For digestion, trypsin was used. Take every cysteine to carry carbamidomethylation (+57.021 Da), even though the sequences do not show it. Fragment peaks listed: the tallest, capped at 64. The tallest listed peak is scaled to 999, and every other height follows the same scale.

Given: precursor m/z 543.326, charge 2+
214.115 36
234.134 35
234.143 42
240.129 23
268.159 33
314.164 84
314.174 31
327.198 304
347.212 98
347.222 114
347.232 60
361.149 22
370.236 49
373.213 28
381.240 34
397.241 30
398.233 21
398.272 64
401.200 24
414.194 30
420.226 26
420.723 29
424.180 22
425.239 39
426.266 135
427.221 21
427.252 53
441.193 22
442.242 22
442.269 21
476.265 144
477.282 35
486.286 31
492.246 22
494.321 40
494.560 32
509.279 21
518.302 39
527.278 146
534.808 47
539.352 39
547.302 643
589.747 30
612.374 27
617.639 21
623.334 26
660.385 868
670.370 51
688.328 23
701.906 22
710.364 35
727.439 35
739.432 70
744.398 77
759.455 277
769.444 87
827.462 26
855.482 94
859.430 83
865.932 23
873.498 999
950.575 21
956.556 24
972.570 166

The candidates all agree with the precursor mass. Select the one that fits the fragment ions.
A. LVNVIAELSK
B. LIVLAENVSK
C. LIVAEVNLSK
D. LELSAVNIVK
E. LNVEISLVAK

LVNVIAELSK, choice A.

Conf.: confident
Identified fragments:
873.498: y8
660.385: y6
547.302: y5
327.198: b3
759.455: y7
972.570: y9
476.265: y4
426.266: b4
855.482: y8-18
739.432: b7
398.272: a4
347.232: y3
427.252: int. IAEL
534.808: p-17^2
234.143: y2
539.352: b5
214.115: int. VN
401.200: int. AELS
398.233: int. NVIA